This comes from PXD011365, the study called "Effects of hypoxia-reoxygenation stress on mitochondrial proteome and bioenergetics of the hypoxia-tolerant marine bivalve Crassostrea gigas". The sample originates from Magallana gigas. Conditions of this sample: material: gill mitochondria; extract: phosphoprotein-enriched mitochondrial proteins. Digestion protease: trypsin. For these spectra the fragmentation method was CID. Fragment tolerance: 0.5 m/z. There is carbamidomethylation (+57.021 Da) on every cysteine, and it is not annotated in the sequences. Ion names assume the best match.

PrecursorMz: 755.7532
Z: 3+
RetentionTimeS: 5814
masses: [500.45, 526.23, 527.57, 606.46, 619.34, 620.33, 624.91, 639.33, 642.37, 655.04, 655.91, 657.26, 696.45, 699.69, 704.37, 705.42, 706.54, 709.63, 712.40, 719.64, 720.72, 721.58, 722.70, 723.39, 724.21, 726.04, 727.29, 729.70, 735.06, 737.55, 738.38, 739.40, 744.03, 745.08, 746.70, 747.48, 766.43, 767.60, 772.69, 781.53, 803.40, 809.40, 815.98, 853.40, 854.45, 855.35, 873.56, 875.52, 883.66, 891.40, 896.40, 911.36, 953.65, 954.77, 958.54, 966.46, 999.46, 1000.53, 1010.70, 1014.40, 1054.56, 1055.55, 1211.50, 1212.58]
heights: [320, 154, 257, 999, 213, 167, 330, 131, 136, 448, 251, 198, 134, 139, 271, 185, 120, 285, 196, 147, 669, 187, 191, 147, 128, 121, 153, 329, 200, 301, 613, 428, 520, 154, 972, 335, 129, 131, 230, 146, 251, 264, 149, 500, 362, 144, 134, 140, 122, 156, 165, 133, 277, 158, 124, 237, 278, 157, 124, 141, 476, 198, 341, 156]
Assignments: 500.45 = y9++, 606.46 = y11++, 624.91 = b12-H2O++, 696.45 = b6+, 704.37 = y6+, 781.53 = b15++ or a7+, 803.40 = y7+, 809.40 = b7+, 896.40 = b8+, 953.65 = b9+, 954.77 = b9+ isotope, 999.46 = y9+, 1000.53 = y9+ isotope, 1010.70 = b19++ or y19-H2O++, 1054.56 = b10+, 1055.55 = b10+ isotope, 1211.50 = y11+, 1212.58 = y11+ isotope
Shortlist:
1) KVIQQVLSGTPDPVVSEIEAR (confidence 90%)
Modifications: none
Intensity explained: 31%
Bond coverage: 8 of 20
Observed mass: 2264.238 Da